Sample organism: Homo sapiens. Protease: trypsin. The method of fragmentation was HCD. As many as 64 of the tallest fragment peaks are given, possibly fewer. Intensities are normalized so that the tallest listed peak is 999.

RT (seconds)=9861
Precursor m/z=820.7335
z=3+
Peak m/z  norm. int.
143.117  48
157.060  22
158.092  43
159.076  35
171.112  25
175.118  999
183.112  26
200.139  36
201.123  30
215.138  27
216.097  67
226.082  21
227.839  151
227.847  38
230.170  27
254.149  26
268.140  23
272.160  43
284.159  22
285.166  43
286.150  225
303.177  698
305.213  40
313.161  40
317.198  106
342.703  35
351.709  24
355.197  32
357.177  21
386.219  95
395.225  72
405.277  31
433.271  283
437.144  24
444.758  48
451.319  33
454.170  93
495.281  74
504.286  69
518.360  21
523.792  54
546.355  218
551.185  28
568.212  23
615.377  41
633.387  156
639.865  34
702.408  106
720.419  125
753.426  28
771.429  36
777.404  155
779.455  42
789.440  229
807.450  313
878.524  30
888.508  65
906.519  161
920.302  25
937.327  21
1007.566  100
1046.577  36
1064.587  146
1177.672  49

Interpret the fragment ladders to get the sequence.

Charge 3+ and m/z 820.7335 put the neutral mass of the precursor at 2459.179 Da.

y series, C-terminal residue first, counted from water plus a proton (19.018):
y1 175.118: +156.100 = R
y2 303.177: +128.059 = Q
y3 454.170: +150.993 = C(+47.98)
y4 568.212: +114.042 = N
From the last y ion to the intact peptide (MH+): 1891.97 = an unassigned stretch

For the b series, read from the N-terminus and start from a proton (1.007):
b1 433.271: +432.264 = Q with the terminal +304.21
b2 546.355: +113.084 = L/I
b3 633.387: +87.032 = S
b4 720.419: +87.032 = S
b5 807.450: +87.031 = S
b6 906.519: +99.069 = V
b7 1007.566: +101.047 = T
b8 1064.587: +57.021 = G
b9 1177.672: +113.085 = L/I

b 1177.672 plus y 568.212 differs from the neutral mass plus two protons by 715.31 = an unassigned stretch

Reading, N- to C-terminus: [+304.2071]-QLSSSVTGL<715.31>NC[+47.9847]QR (unresolved stretches are given as masses). Each L may be isoleucine.

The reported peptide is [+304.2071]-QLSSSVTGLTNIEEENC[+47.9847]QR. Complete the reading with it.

- TNIEEE: calculated 715.302, observed 715.31
Whole peptide: calculated 2459.177 Da, measured 2459.179.

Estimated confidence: 90%
Marked peaks:
| m/z | ion |
|---|---|
| 175.118 | y1 |
| 303.177 | y2 |
| 807.450 | b5 |
| 433.271 | b1 |
| 789.440 | b5-H2O |
| 286.150 | y2-NH3 |
| 546.355 | b2 |
| 906.519 | b6 |
| 633.387 | b3 |
| 1064.587 | b8 |
| 720.419 | b4 |
| 702.408 | b4-H2O |
| 1007.566 | b7 |
| 454.170 | y3 |
| 216.097 | int TN |
| 888.508 | b6-H2O |
| 1177.672 | b9 |
| 143.117 | int GL-CO |
| 158.092 | y1-NH3 |
| 285.166 | y2-H2O |
| 272.160 | int TGL |
| 779.455 | a5 |
| 615.377 | b3-H2O |
| 305.213 | tag ion |
| 1046.577 | b8-H2O |
| 159.076 | int TG |
| 405.277 | a1 |
| 201.123 | int LS |
| 878.524 | a6 |
| 551.185 | y4-NH3 |
| 215.138 | int LT |
| 254.149 | int TGL-H2O |
| 183.112 | int LS-H2O |
| 171.112 | int GL |
| 437.144 | y3-NH3 |
| 568.212 | y4 |
| 357.177 | int NIE |
| 518.360 | a2 |
| 937.327 | y7-H2O |